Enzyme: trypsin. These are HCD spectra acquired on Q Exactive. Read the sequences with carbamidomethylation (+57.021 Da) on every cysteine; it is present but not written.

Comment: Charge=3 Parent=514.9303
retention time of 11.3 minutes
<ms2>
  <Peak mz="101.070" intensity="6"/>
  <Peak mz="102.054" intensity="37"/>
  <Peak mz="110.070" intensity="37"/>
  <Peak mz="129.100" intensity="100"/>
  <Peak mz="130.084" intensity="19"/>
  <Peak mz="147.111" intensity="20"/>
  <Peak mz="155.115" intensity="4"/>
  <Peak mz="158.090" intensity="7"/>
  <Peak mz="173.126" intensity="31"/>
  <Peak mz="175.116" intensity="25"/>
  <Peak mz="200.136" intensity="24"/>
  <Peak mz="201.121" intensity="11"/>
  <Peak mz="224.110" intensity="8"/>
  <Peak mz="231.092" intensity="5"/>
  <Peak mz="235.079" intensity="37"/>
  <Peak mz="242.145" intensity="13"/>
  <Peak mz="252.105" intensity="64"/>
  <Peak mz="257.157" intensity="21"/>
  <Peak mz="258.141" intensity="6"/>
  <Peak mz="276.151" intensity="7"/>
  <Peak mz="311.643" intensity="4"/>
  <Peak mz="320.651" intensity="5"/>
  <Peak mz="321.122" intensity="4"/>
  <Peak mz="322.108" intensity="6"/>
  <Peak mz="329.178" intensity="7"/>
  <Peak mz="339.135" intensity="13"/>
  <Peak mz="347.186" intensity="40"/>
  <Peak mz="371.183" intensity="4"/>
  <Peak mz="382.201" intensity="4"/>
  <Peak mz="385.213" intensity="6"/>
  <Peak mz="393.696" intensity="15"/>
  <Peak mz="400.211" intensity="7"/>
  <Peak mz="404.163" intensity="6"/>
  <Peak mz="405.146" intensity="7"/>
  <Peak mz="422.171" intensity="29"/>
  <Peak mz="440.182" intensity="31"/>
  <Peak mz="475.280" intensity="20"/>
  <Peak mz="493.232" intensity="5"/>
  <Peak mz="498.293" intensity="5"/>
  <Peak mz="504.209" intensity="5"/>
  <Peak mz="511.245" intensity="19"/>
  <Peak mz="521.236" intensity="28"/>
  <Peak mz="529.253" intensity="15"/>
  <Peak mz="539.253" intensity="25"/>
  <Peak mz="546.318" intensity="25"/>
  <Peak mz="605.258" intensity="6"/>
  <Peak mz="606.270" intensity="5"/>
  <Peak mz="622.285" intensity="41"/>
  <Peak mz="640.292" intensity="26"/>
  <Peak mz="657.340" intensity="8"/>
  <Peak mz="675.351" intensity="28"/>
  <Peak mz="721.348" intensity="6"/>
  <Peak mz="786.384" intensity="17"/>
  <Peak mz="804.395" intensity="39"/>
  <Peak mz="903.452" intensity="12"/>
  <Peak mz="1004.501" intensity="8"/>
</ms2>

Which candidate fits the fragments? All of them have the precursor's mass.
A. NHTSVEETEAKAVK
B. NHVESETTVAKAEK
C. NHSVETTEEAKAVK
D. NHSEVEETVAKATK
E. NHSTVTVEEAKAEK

The answer is E, NHSTVTVEEAKAEK. Series b and y, matched ions: 4 for A, 6 for B, 3 for C, 3 for D and 12 for E.

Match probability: 0.99
Peaks accounted for:
147.11 y1
276.15 y2
347.19 y3
475.28 y4
546.32 y5
675.35 y6
804.40 y7
903.45 y8
1004.50 y9
252.11 b2
339.14 b3
440.18 b4
539.25 b5
640.29 b6
320.65 b6^2+
129.10 y1-H2O
130.08 y1-NH3
258.14 y2-H2O
329.18 y3-H2O
657.34 y6-H2O
786.38 y7-H2O
393.70 y7-H2O^2+
235.08 b2-NH3
321.12 b3-H2O
322.11 b3-NH3
422.17 b4-H2O
521.24 b5-H2O
622.29 b6-H2O
311.64 b6-H2O^2+
721.35 b7-H2O
224.11 a2
173.13 int(TV-CO)
200.14 int(AK)
201.12 int(TV)
400.21 int(EAKA)
102.05 Imm-E
110.07 Imm-H